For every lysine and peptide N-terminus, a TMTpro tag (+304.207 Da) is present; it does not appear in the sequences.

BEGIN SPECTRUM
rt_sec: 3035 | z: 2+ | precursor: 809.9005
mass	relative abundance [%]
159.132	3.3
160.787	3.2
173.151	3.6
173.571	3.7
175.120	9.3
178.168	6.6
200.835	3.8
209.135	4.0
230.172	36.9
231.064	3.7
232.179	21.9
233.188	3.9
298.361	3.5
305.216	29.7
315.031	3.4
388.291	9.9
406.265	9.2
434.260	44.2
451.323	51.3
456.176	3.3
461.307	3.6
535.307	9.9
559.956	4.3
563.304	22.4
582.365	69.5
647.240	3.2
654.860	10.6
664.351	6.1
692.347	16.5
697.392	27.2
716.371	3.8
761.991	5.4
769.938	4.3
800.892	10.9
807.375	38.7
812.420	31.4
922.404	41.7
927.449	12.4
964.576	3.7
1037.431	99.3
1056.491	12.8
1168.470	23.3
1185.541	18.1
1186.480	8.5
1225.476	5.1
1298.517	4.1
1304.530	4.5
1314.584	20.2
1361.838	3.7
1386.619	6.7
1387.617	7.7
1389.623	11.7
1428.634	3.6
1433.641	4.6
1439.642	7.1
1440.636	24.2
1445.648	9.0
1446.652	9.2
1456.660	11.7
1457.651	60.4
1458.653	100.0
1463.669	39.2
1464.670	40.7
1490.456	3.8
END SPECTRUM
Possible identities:
  EEEDDDMK, secure
Mods: only the fixed ones
Chemical formula: C54[13C]14H109N11[15N]4O27S
Mass error: +10.8 ppm
Intensity explained: 51%
Cleavages seen: 7 of 7
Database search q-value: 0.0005
Protein: Charged multivesicular body protein 4b (Chmp4b, Q9D8B3)
Location: 208-215
Taxon: Mus musculus
Assigned peaks: 231.064 int(DD), 305.216 cleaved tag, 406.265 a1, 434.260 b1, 451.323 y1, 535.307 a2, 563.304 b2, 582.365 y2, 664.351 a3, 692.347 b3, 697.392 y3, 800.892 precursor-H2O++, 807.375 b4, 812.420 y4, 922.404 b5, 927.449 y5, 1037.431 b6, 1056.491 y6, 1168.470 b7, 1185.541 y7

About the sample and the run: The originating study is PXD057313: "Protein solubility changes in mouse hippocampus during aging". The sample was obtained from Mus musculus. The study examines how protein solubility changes in the mouse hippocampus during aging, profiling soluble and insoluble protein fractions. Samples from different ages and fractions were labelled with 18-plex TMT, pooled, and fractionated by basic pH reverse phase chromatography, so each run holds all conditions. Conditions of this sample: run type: fraction series; material: hippocampus; fraction: 9. Proteins were digested with trypsin. Instrument: Orbitrap Exploris 480 (fragmentation by HCD).